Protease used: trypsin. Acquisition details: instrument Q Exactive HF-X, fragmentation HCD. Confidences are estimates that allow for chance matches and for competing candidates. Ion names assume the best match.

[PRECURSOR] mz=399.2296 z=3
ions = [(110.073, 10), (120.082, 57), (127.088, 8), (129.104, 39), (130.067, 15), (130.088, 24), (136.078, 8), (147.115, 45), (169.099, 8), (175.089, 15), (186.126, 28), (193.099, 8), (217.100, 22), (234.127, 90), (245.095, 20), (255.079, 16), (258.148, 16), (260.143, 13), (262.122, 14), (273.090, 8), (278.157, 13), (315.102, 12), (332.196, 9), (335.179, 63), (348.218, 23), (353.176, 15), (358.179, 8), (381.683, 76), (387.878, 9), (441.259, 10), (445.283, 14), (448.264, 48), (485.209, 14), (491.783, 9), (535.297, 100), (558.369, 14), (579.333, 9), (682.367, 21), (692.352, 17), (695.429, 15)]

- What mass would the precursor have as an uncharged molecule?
  1194.667 Da; that is (m/z − 1.00728) times 3.

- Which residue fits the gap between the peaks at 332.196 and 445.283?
  Subtraction gives 113.087, which matches the residue mass of leucine or isoleucine (L/I) (113.084).

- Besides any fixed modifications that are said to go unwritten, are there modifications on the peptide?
  No, nothing to report.

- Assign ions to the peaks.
  147.115 -> y1; 129.104 -> y1-18; 186.126 -> a2; 130.088 -> y1-17; 348.218 -> y6^2; 695.429 -> y6; 558.369 -> y5; 445.283 -> y4; 441.259 -> y7^2; 110.073 -> immonium H; 491.783 -> y8^2; 332.196 -> y3

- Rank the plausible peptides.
  1) NVTWHIINAK, 0.99
Probably co-isolated: NFSLGMK/2 at m/z 398.71, with 262.122 -> b2; 278.157 -> y2; 335.179 -> y3; 448.264 -> y4; 535.297 -> y5; 682.367 -> y6